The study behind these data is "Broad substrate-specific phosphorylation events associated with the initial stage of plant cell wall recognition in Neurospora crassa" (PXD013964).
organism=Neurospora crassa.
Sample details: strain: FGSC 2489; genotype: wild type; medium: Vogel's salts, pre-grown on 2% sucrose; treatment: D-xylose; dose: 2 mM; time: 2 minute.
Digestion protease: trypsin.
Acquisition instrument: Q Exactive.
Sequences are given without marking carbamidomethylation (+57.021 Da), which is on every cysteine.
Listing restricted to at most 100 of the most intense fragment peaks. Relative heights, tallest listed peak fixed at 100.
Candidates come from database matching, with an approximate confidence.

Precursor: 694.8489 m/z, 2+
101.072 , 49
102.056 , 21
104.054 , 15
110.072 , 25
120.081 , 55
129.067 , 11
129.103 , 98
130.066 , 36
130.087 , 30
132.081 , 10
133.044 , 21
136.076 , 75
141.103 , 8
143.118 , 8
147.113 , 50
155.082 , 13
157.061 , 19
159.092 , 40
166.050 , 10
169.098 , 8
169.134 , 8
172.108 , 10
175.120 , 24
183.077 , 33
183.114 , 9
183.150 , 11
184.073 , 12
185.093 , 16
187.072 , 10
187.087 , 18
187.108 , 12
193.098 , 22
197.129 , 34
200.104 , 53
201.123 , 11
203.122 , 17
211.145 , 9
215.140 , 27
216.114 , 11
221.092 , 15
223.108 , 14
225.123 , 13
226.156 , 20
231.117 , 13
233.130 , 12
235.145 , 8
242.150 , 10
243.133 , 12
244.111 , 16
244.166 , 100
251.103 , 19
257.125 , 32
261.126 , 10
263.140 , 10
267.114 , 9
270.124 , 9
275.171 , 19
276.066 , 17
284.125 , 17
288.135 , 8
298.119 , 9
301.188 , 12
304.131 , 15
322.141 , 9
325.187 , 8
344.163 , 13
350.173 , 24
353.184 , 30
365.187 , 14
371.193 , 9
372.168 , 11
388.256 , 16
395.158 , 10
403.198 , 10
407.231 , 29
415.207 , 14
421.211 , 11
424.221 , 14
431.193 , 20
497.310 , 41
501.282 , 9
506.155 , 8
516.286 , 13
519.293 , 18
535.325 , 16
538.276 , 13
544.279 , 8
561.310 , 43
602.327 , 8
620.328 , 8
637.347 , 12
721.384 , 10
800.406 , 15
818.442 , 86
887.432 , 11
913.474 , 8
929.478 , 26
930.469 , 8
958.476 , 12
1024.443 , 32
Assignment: AQGWQPGEFLGAK
Posterior probability: 99%
Modified residues: none
Molecular formula: C64H93N17O18
Calculated monoisotopic mass: 1387.6884 Da
Share of listed intensity explained: 36%
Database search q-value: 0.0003
Protein: Protein pxr-1 (pxr-1, Q7SHT5)
Position in protein: 35-47
Observed mass: 1387.683 Da
Peaks accounted for:
Imm-Q 101.072
Imm-E 102.056
Imm-F 120.081
y1-H2O+ 129.103
y1-NH3+ 130.087
y1+ 147.113
Imm-W 159.092
a2+ 172.108
b2-NH3+ 183.077
b2+ 200.104
y2-NH3+ 201.123
int(LGA) 242.150
b3+ 257.125
y3+ 275.171
int(PGE) 284.125
int(QGW) 372.168
y4+ 388.256
int(PGEF) 431.193
y5+ 535.325
int(PGEFL) 544.279
y7+ 721.384
y8+ 818.442
y9-NH3+ 929.478